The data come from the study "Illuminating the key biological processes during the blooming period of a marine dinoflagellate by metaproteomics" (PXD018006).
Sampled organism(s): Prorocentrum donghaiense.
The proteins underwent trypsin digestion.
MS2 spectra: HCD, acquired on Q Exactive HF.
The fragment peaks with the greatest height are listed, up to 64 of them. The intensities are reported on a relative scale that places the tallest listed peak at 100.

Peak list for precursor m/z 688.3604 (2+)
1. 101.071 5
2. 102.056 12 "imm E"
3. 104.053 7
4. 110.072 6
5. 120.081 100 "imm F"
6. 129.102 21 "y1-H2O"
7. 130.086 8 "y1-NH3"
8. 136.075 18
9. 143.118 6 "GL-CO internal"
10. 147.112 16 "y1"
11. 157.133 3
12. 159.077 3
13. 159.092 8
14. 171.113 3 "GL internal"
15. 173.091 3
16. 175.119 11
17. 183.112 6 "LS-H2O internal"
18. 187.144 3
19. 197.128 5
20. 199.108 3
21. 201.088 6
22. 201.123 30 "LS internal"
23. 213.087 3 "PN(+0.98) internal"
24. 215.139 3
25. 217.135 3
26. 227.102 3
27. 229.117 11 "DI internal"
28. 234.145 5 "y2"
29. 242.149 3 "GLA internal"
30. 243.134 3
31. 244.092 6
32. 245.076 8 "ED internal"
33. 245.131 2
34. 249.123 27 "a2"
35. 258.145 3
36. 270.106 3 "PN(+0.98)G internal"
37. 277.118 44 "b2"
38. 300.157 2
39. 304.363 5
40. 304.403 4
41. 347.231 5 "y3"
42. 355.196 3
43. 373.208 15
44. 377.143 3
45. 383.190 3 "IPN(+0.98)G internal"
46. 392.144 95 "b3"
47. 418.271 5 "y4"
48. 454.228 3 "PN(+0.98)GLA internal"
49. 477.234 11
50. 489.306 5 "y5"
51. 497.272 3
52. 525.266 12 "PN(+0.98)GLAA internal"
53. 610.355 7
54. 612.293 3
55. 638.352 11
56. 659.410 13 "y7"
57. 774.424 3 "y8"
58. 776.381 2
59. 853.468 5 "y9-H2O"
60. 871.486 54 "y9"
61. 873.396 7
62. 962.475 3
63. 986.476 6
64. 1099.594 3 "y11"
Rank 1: FEDIPN(+0.98)GLAALSK, low; else FEDIPN(+0.98)GLAAISK, low
The sequence fits with Ile and with Leu.
Precursor neutral mass: 1374.706 Da